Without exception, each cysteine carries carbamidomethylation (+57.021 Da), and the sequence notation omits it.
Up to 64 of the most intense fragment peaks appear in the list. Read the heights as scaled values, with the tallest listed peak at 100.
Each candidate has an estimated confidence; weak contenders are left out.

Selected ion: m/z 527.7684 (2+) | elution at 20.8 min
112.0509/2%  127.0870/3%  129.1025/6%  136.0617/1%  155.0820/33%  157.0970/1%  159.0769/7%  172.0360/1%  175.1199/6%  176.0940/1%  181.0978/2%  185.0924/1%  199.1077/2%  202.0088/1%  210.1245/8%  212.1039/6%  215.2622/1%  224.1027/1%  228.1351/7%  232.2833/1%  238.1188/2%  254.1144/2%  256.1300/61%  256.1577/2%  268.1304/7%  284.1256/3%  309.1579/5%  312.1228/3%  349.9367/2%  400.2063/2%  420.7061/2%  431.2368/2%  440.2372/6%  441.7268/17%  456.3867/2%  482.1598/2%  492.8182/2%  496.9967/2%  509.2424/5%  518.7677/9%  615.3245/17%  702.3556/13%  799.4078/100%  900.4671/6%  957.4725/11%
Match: PGTPSSPGAQR (firm, 99%)
Mods: none
Elemental formula: C43H71N15O16
Intensity explained: 82%
Source protein: Homeobox protein CDX-1 (CDX1, P47902)
Position in protein: 119-129
Observed mass: 1053.522 Da
Peaks accounted for: 127.0870 is a2, 155.0820 is b2, 157.0970 is int(PS-28), 159.0769 is int(GT), 175.1199 is y1, 181.0978 is int(TP-18), 185.0924 is int(PS), 199.1077 is int(TP), 228.1351 is a3, 238.1188 is b3-18, 256.1300 is b3, 400.2063 is y8(2+), 431.2368 is y4, 441.7268 is y9-18(2+), 509.2424 is b6-18, 518.7677 is precursor-18(2+), 615.3245 is y6, 702.3556 is y7, 799.4078 is y8, 900.4671 is y9, 957.4725 is y10

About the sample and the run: The sample was sourced from Homo sapiens. Method used for fragmentation: HCD.